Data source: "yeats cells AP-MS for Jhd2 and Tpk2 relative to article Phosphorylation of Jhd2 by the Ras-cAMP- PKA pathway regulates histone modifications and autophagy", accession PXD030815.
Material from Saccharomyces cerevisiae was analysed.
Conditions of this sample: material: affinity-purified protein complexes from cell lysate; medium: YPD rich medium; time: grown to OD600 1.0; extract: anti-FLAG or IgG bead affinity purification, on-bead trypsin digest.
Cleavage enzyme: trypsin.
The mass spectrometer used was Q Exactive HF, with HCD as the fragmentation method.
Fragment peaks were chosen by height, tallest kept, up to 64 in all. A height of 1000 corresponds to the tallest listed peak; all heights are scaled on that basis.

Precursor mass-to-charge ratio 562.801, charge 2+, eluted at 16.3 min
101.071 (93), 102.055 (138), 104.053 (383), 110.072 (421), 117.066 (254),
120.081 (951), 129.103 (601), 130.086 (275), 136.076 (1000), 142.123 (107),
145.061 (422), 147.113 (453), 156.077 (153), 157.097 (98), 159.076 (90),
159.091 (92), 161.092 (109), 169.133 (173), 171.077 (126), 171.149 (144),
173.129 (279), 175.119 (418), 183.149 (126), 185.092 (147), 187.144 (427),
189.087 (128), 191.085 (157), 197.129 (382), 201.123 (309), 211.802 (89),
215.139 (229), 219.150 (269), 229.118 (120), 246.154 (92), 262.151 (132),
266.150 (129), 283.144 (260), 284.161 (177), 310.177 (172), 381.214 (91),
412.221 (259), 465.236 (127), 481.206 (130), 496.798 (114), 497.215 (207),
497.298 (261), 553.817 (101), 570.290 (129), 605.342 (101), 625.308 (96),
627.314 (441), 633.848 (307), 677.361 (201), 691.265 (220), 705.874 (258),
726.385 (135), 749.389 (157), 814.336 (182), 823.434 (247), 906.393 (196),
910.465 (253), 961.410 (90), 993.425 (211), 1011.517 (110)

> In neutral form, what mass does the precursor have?
Take the m/z, subtract 1.00728, multiply what remains by 2, and you get 1123.587 Da.

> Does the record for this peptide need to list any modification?
No, none to report.

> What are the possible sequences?
1. ITSPVGPYYK (high, 99%)

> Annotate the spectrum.
mz,ion
147.113,y_1
310.177,y_2
570.290,y_4
627.314,y_5
726.385,y_6
823.434,y_7
412.221,y_7++
910.465,y_8
1011.517,y_9
215.139,b_2
129.103,y_1-H2O
130.086,y_1-NH3
197.129,b_2-H2O
284.161,b_3-H2O
381.214,b_4-H2O
187.144,a_2
481.206,GPYY internal
136.076,imm. Y